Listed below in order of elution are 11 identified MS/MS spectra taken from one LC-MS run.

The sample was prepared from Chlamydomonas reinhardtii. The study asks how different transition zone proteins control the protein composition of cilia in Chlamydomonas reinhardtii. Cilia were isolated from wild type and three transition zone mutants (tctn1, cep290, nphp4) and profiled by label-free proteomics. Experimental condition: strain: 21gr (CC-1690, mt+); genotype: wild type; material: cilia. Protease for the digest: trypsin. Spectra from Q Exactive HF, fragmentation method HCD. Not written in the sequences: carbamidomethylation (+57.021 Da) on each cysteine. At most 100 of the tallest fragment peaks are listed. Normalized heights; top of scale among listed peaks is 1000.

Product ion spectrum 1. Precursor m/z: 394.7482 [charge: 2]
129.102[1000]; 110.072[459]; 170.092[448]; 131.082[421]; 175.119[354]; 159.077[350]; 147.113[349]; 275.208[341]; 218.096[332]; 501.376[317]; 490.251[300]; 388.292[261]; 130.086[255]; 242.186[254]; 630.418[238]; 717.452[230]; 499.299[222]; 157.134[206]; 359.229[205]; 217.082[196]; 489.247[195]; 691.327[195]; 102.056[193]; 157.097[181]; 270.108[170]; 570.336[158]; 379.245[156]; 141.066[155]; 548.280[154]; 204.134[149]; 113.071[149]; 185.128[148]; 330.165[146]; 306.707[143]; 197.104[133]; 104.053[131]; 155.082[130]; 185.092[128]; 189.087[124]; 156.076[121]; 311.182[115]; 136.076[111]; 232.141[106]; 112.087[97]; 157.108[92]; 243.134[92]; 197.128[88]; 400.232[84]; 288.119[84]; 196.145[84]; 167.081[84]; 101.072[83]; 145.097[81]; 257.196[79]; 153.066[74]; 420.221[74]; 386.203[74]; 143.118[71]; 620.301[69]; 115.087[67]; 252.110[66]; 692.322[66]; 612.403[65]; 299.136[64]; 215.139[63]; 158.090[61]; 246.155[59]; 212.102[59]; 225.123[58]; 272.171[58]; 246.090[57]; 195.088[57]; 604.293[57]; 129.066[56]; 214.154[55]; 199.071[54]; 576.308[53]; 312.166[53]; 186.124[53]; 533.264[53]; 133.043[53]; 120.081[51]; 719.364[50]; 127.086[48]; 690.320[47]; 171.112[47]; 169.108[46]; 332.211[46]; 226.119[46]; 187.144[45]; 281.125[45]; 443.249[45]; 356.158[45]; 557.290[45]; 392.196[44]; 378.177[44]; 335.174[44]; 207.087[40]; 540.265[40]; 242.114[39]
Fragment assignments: y1 (147.11) | y2 (275.21) | y3 (388.29) | y4 (501.38) | y5 (630.42) | y6 (717.45) | y6^2 (359.23) | b2 (159.08) | b3 (288.12) | y1-H2O (129.10) | y1-NH3 (130.09) | y2-H2O (257.20) | y5-H2O (612.40) | y5-H2O^2 (306.71) | b2-H2O (141.07) | b3-H2O (270.11) | a2 (131.08) | int(SEI) (330.17) | int(SEIL) (443.25) | immonium E (102.06)
Best match: ASEILKK
P(correct): 99%
Other possibilities: none in contention
Bonds covered: 6 of 6
Order taken from the database: none

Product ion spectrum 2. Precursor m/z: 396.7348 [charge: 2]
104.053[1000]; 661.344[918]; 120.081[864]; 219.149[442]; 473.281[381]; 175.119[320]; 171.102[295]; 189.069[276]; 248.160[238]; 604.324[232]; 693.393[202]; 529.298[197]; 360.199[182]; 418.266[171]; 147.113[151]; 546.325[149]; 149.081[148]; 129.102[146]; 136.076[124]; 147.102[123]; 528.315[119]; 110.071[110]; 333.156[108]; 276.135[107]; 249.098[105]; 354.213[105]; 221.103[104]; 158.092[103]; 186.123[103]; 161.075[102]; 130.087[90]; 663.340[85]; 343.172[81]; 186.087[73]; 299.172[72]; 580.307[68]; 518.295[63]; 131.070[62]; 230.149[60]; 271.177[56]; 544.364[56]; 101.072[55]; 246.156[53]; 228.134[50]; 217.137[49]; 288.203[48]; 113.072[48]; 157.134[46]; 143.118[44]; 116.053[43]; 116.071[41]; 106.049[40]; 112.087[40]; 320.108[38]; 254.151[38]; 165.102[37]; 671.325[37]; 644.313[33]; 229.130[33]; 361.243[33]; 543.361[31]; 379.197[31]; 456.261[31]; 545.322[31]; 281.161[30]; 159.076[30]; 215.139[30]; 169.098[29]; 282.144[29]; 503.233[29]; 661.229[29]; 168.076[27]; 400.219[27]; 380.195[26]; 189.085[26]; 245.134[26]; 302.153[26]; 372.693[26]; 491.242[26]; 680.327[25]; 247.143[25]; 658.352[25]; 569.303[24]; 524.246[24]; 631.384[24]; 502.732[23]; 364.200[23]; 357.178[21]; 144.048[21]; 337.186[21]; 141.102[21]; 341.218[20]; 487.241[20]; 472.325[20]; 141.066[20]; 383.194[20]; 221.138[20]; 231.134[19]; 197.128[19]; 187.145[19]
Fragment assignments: y1 (147.11) | y2 (248.16) | y3 (361.24) | y4 (418.27) | y5 (546.33) | y6 (693.39) | b2 (247.14) | y1-H2O (129.10) | y1-NH3 (130.09) | y2-H2O (230.15) | y2-NH3 (231.13) | y5-H2O (528.32) | y5-NH3 (529.30) | b2-H2O (229.13) | a2 (219.15) | int(QGI) (299.17) | int(FQG) (333.16) | int(QGIT) (400.22) | immonium Q (101.07) | immonium F (120.08)
Best match: VFQGITK
P(correct): 99%
Other possibilities: none in contention
Bonds covered: 6 of 6
Order taken from the database: none
Likely also present: MGMLNAR [z=2] - y1 (175.12) | b2 (189.07) | y2 (246.16) | b3 (320.11) | y3 (360.20) | y4 (473.28) | y5 (604.32) | y6 (661.34)

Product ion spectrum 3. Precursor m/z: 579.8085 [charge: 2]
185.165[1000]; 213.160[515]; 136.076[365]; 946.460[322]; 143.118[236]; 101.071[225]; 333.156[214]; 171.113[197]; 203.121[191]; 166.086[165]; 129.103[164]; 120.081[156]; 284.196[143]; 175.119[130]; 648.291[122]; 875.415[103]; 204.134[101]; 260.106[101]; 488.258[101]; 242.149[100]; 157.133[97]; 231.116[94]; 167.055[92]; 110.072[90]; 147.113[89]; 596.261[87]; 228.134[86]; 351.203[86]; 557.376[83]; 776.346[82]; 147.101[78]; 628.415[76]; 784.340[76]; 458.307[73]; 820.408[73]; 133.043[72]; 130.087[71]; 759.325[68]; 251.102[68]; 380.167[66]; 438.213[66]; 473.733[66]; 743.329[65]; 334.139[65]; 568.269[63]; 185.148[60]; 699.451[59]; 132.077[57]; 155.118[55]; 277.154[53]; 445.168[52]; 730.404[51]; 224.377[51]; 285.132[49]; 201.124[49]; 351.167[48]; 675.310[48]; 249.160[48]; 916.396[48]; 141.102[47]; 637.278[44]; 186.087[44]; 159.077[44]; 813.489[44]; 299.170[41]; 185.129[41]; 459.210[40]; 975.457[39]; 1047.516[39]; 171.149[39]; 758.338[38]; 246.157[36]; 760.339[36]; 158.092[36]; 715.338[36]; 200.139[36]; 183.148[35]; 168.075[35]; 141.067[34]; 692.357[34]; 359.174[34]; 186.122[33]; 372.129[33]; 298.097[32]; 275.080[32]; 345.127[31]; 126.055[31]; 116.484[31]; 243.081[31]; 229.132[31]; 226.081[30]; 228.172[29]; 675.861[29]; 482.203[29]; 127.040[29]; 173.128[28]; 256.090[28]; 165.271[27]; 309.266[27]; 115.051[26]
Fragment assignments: y1 (147.11) | y2 (204.13) | y3 (351.20) | y4 (488.26) | y5 (648.29) | y6 (776.35) | y7 (875.42) | y7^2 (438.21) | y8 (946.46) | y8^2 (473.73) | b2 (213.16) | b3 (284.20) | y1-H2O (129.10) | y1-NH3 (130.09) | y2-H2O (186.12) | y6-NH3 (759.33) | y6-NH3^2 (380.17) | a2 (185.17) | int(AVQ) (299.17) | int(CHF) (445.17) | immonium Q (101.07) | immonium H (110.07) | immonium F (120.08) | immonium C(cam) (133.04)
Best match: LVAVQCHFGK
P(correct): 99%
Other possibilities: none in contention
Bonds covered: 8 of 9
Order taken from the database: L1-V2

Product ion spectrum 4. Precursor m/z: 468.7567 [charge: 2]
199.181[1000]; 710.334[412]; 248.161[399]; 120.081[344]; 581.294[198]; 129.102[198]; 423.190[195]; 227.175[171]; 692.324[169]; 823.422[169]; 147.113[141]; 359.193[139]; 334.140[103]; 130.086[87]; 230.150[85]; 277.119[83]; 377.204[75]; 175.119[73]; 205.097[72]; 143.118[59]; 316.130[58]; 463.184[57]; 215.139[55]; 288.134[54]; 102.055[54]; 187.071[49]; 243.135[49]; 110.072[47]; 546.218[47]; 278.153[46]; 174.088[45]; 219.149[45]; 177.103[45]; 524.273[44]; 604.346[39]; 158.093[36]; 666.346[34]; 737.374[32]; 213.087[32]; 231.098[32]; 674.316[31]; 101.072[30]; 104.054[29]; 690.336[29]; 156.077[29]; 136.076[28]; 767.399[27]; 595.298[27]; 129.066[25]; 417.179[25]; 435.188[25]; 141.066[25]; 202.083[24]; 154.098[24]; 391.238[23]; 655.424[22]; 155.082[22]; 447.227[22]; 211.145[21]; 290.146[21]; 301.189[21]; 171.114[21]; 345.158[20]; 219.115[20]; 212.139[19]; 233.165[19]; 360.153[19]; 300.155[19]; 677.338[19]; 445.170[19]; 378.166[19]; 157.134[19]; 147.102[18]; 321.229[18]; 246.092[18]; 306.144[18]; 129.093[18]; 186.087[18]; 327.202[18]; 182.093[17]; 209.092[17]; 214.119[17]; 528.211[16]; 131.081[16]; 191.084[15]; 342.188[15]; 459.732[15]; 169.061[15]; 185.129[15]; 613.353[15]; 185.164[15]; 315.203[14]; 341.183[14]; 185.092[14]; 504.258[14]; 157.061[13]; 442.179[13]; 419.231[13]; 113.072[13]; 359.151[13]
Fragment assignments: y1 (147.11) | y2 (248.16) | y3 (377.20) | y4 (524.27) | y5 (581.29) | y6 (710.33) | y7 (823.42) | b2 (227.18) | y1-H2O (129.10) | y1-NH3 (130.09) | y2-H2O (230.15) | y3-H2O (359.19) | y6-H2O (692.32) | a2 (199.18) | int(EG-H2O) (169.06) | int(GF-CO) (177.10) | int(EG) (187.07) | int(GF) (205.10) | int(ET-H2O) (213.09) | int(IE-CO) (215.14) | int(ET) (231.10) | int(IE) (243.14) | int(FE) (277.12) | int(IEG) (300.16) | int(EGF-H2O) (316.13) | int(EGF) (334.14) | int(FET-H2O) (360.15) | int(FET) (378.17) | int(GFET) (435.19) | int(IEGF) (447.23) | int(EGFE) (463.18) | immonium E (102.06) | immonium F (120.08)
Best match: IIEGFETK
P(correct): 99%
Other possibilities: none in contention
Bonds covered: 7 of 7
Order taken from the database: none

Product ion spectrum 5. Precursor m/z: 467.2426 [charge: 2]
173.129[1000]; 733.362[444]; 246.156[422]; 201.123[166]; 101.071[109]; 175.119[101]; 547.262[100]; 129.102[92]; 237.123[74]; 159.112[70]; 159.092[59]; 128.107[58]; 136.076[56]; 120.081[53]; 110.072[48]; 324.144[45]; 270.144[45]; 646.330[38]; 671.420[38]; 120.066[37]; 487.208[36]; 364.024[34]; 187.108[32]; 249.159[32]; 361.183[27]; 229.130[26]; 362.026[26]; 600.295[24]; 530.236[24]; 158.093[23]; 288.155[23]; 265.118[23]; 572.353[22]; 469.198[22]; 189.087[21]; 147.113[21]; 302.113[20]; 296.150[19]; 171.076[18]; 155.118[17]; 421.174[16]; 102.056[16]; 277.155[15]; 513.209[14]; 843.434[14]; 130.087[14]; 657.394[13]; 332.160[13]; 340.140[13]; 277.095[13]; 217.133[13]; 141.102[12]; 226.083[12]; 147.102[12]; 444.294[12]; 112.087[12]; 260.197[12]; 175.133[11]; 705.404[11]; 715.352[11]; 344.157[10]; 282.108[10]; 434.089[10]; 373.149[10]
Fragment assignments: y1 (175.12) | y2 (246.16) | y3 (361.18) | y4 (547.26) | y5 (646.33) | y6 (733.36) | b2 (201.12) | b3 (288.16) | y1-NH3 (158.09) | y2-NH3 (229.13) | y3-NH3 (344.16) | y4-NH3 (530.24) | y6-H2O (715.35) | b3-H2O (270.14) | a2 (173.13) | int(VS-CO) (159.11) | int(VS) (187.11) | int(WD) (302.11) | int(WDA) (373.15) | immonium R-NH3 (112.09) | immonium W (159.09)
Best match: TVSVWDAR
P(correct): 99%
Other possibilities: none in contention
Bonds covered: 6 of 7
Order taken from the database: T1-V2

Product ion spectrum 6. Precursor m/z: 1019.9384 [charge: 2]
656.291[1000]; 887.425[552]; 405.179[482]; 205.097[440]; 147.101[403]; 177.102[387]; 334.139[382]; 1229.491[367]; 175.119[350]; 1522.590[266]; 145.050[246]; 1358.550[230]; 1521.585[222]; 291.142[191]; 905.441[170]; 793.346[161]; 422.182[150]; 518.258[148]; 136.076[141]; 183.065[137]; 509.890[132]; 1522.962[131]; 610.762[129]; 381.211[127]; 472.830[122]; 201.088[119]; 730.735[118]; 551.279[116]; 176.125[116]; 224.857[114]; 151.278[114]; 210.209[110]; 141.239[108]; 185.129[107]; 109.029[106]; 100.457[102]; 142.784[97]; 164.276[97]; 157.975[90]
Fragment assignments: y1 (175.12) | y3 (422.18) | y5 (656.29) | y6 (793.35) | y10 (1229.49) | y11 (1358.55) | b2 (205.10) | b3 (334.14) | b4 (405.18) | b5 (518.26) | a2 (177.10) | int(AL) (185.13) | int(EA) (201.09) | immonium Y (136.08)
Best match: GFEALYEGDYTHPHSCR
P(correct): 99%
Other possibilities: none in contention
Bonds covered: 10 of 16
Order taken from the database: G1-F2, G8-T11, P13-H14, S15-C16

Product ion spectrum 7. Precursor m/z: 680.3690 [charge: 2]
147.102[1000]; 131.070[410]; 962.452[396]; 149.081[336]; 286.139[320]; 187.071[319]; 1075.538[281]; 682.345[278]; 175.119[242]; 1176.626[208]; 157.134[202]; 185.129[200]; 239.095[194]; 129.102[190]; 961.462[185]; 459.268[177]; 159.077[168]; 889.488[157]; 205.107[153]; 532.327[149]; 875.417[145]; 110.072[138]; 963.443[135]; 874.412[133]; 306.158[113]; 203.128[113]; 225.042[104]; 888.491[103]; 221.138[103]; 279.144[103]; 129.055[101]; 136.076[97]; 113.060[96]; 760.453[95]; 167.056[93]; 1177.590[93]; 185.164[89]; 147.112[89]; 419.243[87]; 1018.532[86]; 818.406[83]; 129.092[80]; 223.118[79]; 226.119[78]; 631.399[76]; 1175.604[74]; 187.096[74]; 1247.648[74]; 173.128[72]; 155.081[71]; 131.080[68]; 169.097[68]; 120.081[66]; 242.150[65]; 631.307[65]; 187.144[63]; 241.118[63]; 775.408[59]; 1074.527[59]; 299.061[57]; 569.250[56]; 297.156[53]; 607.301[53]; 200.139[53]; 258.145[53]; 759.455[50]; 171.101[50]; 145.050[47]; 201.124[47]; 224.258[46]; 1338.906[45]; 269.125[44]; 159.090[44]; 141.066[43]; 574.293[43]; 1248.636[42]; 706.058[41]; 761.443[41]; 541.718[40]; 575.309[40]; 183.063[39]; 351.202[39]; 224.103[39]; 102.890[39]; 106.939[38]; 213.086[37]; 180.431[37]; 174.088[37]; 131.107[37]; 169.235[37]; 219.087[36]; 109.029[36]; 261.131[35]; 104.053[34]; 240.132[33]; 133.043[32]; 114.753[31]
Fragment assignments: y1 (175.12) | y2 (306.16) | y3 (419.24) | y4 (532.33) | y5 (631.40) | y6 (759.46) | y7 (888.49) | y10 (1175.60) | b2 (185.13) | b3 (242.15) | a2 (157.13) | immonium M (104.05)
Best match: LAGTEEQVLIMR
P(correct): 90%
Other possibilities: none in contention
Bonds covered: 9 of 11
Order taken from the database: L1-A2, T4-E5
Likely also present: DAVISGWGDGNIR [z=2] - b2 (187.07) | b3 (286.14) | y4 (459.27) | y5 (574.29) | y8 (874.41) | y10 (1074.53)

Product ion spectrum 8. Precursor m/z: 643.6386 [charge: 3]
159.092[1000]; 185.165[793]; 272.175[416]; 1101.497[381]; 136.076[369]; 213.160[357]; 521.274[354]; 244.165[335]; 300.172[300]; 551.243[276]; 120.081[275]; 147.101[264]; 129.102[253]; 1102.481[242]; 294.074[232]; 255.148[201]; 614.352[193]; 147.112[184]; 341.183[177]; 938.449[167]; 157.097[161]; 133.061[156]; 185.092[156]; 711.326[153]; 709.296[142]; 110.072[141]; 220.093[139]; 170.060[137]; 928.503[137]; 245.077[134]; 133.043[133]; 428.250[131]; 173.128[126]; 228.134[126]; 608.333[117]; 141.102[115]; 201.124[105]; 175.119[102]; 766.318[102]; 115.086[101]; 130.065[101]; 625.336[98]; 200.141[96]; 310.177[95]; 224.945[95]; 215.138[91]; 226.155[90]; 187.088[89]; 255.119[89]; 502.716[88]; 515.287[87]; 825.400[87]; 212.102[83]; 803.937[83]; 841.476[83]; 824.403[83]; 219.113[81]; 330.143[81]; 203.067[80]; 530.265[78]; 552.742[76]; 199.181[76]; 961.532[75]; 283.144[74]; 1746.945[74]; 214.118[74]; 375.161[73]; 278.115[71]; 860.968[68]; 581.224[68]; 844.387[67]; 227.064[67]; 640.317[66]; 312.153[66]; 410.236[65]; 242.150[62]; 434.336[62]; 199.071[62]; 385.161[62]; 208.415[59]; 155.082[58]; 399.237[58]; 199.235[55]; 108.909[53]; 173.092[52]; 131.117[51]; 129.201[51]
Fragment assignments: y1 (147.11) | y2 (310.18) | y4 (521.27) | y7 (844.39) | y8^2 (502.72) | y9 (1101.50) | y9^2 (551.24) | y12^2 (709.30) | b2 (213.16) | b3 (399.24) | y1-H2O (129.10) | a2 (185.17) | immonium H (110.07) | immonium C(cam) (133.04) | immonium Y (136.08) | immonium W (159.09)
Best match: VLWLSDNPCADHPNYK
P(correct): 99%
Other possibilities: none in contention
Bonds covered: 9 of 15
Order taken from the database: V1-L2, S5-N7, A10-H12, P13-N14

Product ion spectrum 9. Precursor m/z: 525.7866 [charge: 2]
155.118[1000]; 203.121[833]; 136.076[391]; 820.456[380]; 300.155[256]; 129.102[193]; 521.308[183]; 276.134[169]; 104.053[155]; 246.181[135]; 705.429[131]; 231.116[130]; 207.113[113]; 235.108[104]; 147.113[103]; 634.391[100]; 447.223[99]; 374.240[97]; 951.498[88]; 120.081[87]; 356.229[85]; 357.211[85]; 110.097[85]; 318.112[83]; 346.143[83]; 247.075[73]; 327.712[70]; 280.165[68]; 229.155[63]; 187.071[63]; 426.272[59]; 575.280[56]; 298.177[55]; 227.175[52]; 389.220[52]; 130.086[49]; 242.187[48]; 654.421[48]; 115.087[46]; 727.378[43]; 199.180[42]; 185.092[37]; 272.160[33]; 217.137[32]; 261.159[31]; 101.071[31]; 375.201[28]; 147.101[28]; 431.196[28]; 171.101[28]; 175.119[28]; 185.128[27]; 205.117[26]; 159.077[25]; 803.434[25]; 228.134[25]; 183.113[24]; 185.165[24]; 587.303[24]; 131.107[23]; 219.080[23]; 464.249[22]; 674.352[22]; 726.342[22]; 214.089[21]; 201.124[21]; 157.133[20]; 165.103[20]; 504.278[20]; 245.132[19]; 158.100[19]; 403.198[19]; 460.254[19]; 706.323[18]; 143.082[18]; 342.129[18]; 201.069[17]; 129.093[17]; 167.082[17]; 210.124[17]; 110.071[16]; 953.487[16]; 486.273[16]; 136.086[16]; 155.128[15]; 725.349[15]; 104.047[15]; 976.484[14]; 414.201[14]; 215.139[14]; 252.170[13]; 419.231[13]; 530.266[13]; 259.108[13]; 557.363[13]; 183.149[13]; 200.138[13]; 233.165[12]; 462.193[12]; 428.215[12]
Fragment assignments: y1 (147.11) | y2 (246.18) | y3 (374.24) | y4 (521.31) | y4^2 (261.16) | y5 (634.39) | y6 (705.43) | y7 (820.46) | y8 (951.50) | b2 (231.12) | b3 (346.14) | b5 (530.27) | y1-H2O (129.10) | y1-NH3 (130.09) | y2-NH3 (229.16) | y3-H2O (356.23) | y3-NH3 (357.21) | y4-NH3 (504.28) | y7-NH3 (803.43) | a2 (203.12) | int(DAL) (300.16) | int(MDA) (318.11) | int(FQV) (375.20) | int(LFQ) (389.22) | int(MDAL) (431.20) | int(DALF) (447.22) | int(ALFQ) (460.25) | immonium Q (101.07) | immonium M (104.05) | immonium F (120.08)
Best match: VMDALFQVK
P(correct): 99%
Other possibilities: none in contention
Bonds covered: 8 of 8
Order taken from the database: none

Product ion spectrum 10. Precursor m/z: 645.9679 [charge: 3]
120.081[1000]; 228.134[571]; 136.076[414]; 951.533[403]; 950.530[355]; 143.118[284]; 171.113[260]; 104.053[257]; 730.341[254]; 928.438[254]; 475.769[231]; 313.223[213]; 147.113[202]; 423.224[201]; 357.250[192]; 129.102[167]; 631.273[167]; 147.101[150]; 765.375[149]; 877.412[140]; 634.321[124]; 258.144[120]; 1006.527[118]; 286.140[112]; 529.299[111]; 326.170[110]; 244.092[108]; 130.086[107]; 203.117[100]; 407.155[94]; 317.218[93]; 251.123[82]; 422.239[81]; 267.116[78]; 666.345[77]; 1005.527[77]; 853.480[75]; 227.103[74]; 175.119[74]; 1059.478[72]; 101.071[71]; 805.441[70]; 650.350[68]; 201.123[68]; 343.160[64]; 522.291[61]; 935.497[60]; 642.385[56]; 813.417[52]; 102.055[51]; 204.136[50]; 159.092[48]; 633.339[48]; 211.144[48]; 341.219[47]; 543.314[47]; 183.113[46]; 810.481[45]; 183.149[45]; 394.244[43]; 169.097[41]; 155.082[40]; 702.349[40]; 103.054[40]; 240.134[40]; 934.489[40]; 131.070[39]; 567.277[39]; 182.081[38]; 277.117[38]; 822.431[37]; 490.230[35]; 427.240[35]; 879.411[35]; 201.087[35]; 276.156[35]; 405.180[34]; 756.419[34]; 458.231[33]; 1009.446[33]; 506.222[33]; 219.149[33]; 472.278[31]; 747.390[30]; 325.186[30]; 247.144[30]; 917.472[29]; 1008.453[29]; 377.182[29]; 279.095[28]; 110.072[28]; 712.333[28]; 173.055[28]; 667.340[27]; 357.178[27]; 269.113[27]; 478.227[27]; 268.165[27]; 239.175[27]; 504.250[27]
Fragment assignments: y1 (147.11) | y2 (276.16) | y3 (423.22) | y4 (522.29) | y5 (650.35) | y6 (765.38) | y7 (928.44) | y8 (1059.48) | b3 (405.18) | b5 (631.27) | b6 (730.34) | b7 (877.41) | b8 (1008.45) | y1-H2O (129.10) | y1-NH3 (130.09) | y2-H2O (258.14) | b5-CH4SO (567.28) | b6-CH4SO (666.35) | b6-H2O (712.33) | b7-CH4SO (813.42) | a3 (377.18) | a6 (702.35) | int(PEV) (326.17) | int(DQV) (343.16) | int(YDQ) (407.16) | int(DQVF) (490.23) | int(YDQV) (506.22) | immonium Q (101.07) | immonium E (102.06) | immonium M (104.05) | immonium F (120.08) | immonium Y (136.08)
Best match: KM(ox)EPEVFMYDQVFEK
P(correct): 99%
Other possibilities: none in contention
Bonds covered: 11 of 14
Order taken from the database: K1-E3, P4-E5

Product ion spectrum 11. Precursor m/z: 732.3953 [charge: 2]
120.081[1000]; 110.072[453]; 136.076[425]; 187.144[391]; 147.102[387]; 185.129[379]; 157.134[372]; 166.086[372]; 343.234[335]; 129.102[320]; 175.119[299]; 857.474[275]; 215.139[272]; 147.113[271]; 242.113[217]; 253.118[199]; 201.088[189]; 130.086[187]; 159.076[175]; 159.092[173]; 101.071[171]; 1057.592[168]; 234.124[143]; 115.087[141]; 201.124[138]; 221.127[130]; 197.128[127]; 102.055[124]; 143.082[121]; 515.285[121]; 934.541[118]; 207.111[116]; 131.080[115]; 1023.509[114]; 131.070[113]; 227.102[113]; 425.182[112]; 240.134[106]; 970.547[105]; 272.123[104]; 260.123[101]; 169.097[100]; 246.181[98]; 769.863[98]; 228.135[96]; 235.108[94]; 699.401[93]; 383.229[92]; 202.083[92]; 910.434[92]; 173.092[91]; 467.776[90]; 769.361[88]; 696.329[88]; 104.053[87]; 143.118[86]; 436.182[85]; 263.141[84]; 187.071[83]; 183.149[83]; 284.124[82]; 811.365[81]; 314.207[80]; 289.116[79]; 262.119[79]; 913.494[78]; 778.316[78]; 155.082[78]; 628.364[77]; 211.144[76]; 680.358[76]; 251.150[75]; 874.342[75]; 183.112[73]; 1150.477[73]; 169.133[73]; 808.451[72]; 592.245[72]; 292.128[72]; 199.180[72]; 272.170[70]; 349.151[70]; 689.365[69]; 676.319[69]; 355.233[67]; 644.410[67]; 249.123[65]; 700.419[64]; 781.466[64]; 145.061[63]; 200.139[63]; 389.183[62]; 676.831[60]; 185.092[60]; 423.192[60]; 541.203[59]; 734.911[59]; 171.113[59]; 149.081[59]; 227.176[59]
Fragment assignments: y1 (147.11) | y2 (246.18) | y3 (343.23) | y5 (515.29) | y6 (628.36) | y7 (699.40) | y9 (857.47) | y10 (970.55) | y11 (1057.59) | b2 (159.08) | b3 (260.12) | y1-H2O (129.10) | y1-NH3 (130.09) | y14-NH3^2 (680.36) | b3-H2O (242.11) | b4-H2O (389.18) | b7-H2O (676.32) | a2 (131.08) | immonium F (120.08)
Best match: SATFSLSAALGDPVK
P(correct): 99%
Other possibilities: none in contention
Bonds covered: 11 of 14
Order taken from the database: S1-A2, S7-A8, G11-D12